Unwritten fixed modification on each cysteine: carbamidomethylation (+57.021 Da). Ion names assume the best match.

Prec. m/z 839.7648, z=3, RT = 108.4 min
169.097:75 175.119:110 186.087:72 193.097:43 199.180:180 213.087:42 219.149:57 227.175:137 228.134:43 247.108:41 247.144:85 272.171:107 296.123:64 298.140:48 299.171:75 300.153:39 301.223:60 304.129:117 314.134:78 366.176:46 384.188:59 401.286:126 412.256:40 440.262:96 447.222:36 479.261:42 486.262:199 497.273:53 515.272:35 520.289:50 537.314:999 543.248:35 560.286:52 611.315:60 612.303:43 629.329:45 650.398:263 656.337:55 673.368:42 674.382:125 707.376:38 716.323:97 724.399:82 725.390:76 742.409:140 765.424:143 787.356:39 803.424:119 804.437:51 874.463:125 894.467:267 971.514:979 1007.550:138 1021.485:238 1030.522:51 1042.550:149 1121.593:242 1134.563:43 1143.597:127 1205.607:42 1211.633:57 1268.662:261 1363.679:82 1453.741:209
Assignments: 175.119 y1 | 296.123 int. PDT-H2O | 298.140 int. PAE | 300.153 int. ADL | 314.134 int. PDT | 384.188 b5-H2O | 401.286 y3 | 486.262 y9^2 | 497.273 b6-H2O | 611.315 b7-H2O | 612.303 b7-NH3 | 629.329 b7 | 674.382 y6 | 724.399 b8-H2O | 742.409 b8 | 803.424 y7 | 874.463 y8 | 971.514 y9 | 1042.550 y10 | 1143.597 y11 | 1211.633 b13 | 1363.679 y13
Candidates, best first:
1. AGATTINIPDTVGYTAPAESADLIR	99%
Modifications: none; Molecular formula: C109H177N29O39; Matched intensity: 37%; Backbone bonds with an ion: 12 of 24; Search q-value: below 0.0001; Source protein: 2-isopropylmalate synthase (leuA, Q5LWC0); Taxon: Ruegeria pomeroyi; Observed mass: 2516.273 Da; Order not shown by the fragments: A1-N7, P9-V12, S20-D22
Further peaks fit a co-eluting peptide: ILGQFNLEDIPPAPR/2 at m/z 840.46, with 227.175 b2 | 272.171 y2 | 412.256 b4 | 440.262 y4 | 537.314 y5 | 650.398 y6 | 673.368 b6 | 765.424 y7 | 894.467 y8 | 1007.550 y9 | 1030.522 b9 | 1121.593 y10 | 1268.662 y11 | 1453.741 y13

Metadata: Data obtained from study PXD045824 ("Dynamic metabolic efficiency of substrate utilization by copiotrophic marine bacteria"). The study's record names Alteromonas macleodii and Ruegeria pomeroyi DSS-3. Protein digestion was performed with trypsin. Instrument for these spectra: Orbitrap Fusion.